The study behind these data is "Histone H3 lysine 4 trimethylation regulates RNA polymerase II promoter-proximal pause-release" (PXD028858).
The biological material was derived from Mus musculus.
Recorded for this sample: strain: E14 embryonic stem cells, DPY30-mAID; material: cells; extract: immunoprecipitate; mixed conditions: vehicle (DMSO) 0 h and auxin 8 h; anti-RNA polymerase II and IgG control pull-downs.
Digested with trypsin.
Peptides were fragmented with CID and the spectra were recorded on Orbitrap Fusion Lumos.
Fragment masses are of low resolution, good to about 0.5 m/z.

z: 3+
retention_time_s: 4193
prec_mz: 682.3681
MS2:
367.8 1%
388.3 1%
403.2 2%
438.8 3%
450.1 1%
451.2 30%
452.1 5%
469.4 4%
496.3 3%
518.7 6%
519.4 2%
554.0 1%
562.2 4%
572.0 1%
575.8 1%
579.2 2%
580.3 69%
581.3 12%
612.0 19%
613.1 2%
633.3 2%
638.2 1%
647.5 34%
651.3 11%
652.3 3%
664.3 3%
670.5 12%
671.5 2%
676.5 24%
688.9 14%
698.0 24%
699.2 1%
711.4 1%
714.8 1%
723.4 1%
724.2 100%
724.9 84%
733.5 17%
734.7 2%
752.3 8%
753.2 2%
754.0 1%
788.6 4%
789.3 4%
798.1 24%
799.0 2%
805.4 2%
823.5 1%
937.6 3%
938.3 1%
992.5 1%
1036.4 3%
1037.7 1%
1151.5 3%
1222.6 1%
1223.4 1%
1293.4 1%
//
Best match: [TMTpro]-ETTTEAVDAATAEK[TMTpro]
Match confidence: 0.99
Molecular formula: C74[13C]14H147N17[15N]4O33; Theoretical neutral mass: 2044.0821 Da; Precursor mass error: +0.2 ppm; Bonds covered: 8 of 13; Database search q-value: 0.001; Taxon: Streptococcus sp.; Neutral mass: 2044.082 Da; Order not shown by the fragments: E1-A6
Marked peaks:
  451.2 y1+
  452.1 y1+ iso1
  496.3 y7-H2O++
  518.7 b7++
  562.2 y2-H2O+
  580.3 y2+
  581.3 y2+ iso1
  612.0 b9++
  647.5 b10++
  651.3 y3+
  652.3 y3+ iso1
  676.5 precursor-H2O+++
  688.9 b11-H2O++
  698.0 b11++
  724.2 b12-H2O++
  733.5 b12++
  752.3 y4+
  753.2 y4+ iso1
  798.1 b13++
  805.4 y5-H2O+
  937.6 b6+
  1036.4 b7+
  1151.5 b8+